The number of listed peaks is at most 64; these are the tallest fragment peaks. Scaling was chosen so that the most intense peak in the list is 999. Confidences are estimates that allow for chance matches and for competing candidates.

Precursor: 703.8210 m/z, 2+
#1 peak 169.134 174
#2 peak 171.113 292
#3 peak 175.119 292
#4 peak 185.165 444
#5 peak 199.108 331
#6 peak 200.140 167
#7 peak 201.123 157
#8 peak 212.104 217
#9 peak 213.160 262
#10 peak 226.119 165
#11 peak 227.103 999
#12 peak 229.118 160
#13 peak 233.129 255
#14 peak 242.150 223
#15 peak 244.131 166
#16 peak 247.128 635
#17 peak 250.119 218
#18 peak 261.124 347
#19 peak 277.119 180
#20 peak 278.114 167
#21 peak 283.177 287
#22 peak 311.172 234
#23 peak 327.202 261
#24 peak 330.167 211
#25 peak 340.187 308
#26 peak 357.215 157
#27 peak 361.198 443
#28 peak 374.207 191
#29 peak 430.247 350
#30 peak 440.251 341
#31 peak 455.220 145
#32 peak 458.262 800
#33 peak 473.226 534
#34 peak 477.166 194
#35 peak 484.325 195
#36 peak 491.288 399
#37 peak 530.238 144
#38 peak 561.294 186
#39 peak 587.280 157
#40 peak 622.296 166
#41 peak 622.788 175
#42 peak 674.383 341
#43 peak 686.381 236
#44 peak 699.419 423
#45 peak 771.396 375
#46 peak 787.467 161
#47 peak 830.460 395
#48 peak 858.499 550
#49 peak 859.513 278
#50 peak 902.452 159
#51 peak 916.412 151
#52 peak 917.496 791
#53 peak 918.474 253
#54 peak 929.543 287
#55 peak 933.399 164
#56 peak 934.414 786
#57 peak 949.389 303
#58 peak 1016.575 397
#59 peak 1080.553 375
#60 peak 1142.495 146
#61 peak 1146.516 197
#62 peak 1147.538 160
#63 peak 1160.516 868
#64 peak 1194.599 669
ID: YPEDGNVVGDWR, 90%
PTMs: none | Formula: C62H87N17O21 | Monoisotopic mass: 1405.6262 Da | Mass error: +0.9 ppm | Share of listed intensity explained: 9% | Backbone bonds with an ion: 5 of 11 | From protein: Uncharacterized lipoprotein aq_1806 (aq_1806, O67672) | Protein positions: 89-100
Fragment ions:
mz,ion
175.12,y1
233.13,a2
261.12,b2
361.20,y2
622.30,y11^2
902.45,y8
1146.52,y10
Further peaks fit a co-eluting peptide: IVNYSMTNPIVR, charge 2, m/z 703.88; its peaks: b2 213.16, b3 327.20, y4 484.33, y6 699.42, y7 830.46, y9 1080.55, y10 1194.60

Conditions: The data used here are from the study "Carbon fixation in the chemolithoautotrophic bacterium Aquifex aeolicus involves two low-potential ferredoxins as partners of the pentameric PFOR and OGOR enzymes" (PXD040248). The biological source of the sample is Aquifex aeolicus. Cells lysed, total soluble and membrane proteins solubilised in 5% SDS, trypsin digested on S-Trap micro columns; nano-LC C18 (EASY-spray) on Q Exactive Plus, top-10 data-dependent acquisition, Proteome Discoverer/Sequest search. Sample conditions: strain: VF5; material: cells; medium: SME mineral medium with thiosulfate under H2/CO2; time: late exponential phase; extract: total protein extract (5% SDS), S-Trap digestion. The peptides come from proteins digested with trypsin. Which fragmentation method? HCD.